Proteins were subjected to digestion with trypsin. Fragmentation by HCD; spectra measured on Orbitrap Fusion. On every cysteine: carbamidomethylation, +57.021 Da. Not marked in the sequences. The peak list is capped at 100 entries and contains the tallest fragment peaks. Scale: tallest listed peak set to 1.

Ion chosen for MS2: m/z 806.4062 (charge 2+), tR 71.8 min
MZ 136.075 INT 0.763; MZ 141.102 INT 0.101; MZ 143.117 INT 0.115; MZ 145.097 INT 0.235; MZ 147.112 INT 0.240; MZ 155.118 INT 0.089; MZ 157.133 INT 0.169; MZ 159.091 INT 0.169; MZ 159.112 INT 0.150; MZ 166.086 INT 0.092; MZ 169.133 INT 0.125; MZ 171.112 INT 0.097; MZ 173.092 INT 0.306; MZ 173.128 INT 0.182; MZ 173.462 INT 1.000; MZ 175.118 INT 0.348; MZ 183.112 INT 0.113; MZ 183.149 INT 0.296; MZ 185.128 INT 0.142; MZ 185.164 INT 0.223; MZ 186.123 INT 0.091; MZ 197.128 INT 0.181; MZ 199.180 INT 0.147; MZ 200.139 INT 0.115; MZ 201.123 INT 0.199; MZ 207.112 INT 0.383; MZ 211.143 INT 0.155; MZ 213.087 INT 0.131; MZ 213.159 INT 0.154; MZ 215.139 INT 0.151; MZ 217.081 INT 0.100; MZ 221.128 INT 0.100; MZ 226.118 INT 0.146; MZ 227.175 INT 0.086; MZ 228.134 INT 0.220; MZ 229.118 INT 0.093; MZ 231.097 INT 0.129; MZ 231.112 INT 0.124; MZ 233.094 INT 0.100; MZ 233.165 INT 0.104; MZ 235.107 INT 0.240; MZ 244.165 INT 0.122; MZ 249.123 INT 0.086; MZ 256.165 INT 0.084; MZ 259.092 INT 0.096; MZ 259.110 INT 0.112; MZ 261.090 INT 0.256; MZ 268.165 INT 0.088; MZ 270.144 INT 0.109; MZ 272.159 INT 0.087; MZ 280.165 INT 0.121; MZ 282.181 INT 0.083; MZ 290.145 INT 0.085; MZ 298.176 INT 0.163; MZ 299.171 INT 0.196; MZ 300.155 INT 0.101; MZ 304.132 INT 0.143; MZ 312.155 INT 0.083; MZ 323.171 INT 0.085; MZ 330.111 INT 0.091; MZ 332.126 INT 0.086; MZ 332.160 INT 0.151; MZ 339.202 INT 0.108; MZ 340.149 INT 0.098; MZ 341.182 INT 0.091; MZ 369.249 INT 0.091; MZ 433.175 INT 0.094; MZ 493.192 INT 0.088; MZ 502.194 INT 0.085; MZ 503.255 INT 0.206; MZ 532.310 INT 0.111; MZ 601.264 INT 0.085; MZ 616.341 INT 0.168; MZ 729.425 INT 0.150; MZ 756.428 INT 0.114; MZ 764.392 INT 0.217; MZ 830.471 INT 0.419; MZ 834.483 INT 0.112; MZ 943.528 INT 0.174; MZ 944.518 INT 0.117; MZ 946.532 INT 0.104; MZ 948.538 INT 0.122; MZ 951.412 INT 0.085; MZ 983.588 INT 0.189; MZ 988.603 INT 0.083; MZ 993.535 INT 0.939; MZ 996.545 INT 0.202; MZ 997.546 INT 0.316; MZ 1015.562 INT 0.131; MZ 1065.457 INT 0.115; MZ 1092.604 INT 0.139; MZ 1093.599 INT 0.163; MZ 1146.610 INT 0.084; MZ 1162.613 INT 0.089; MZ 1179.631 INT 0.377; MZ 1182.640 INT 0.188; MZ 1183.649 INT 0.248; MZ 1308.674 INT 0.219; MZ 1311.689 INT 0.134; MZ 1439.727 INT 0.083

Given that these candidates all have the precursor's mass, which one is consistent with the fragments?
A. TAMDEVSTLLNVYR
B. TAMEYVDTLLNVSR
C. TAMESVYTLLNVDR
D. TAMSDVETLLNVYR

Choose C, TAMESVYTLLNVDR.

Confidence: 99%
Peak labels:
136.075 Y immonium
145.097 a2+
173.092 b2+
175.118 y1+
290.145 y2+
304.132 b3+
332.126 int AME
433.175 b4+
502.194 b5-H2O+
503.255 y4+
601.264 b6-H2O+
616.341 y5+
729.425 y6+
830.471 y7+
993.535 y8+
1092.604 y9+
1093.599 y9+ iso1
1162.613 y10-NH3+
1179.631 y10+
1308.674 y11+
1439.727 y12+